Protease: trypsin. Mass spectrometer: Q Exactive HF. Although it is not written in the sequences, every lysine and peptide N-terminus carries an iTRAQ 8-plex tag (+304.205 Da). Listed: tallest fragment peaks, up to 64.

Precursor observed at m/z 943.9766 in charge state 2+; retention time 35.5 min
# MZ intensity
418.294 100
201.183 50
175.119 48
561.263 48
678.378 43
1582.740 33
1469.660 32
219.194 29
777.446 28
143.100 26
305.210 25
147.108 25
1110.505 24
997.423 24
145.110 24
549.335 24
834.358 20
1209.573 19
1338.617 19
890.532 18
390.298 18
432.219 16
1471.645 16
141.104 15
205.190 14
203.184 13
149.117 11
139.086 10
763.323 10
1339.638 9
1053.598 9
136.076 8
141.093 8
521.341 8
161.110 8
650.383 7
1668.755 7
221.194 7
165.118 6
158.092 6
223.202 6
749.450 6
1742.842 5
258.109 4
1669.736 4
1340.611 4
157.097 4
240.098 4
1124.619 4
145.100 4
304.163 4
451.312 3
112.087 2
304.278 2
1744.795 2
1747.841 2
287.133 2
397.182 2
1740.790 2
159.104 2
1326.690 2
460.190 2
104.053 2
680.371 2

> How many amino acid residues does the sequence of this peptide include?
The peptide has 13 residues.

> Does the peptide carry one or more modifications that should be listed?
Negative.

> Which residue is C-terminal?
Arginine, R.

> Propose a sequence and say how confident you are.
LMEVLYASDEQER (99%)

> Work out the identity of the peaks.
104.053 = imm(M), 112.087 = imm(R-NH3), 136.076 = imm(Y), 158.092 = y(1)-NH3, 175.119 = y(1), 240.098 = internal EQ-H2O, 258.109 = internal EQ, 287.133 = y(2)-NH3, 304.163 = y(2), 305.210 = tag ion, 390.298 = a(1), 418.294 = b(1), 432.219 = y(3), 521.341 = a(2), 549.335 = b(2), 561.263 = y(4), 650.383 = a(3), 678.378 = b(3), 749.450 = a(4), 763.323 = y(6), 777.446 = b(4), 834.358 = y(7), 890.532 = b(5), 997.423 = y(8), 1053.598 = b(6), 1110.505 = y(9), 1124.619 = b(7), 1209.573 = y(10), 1326.690 = b(9), 1338.617 = y(11), 1469.660 = y(12)

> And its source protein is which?
Microtubule-associated protein, RP/EB family, member 2 (A0A3Q1G1N0), residues 296 to 308.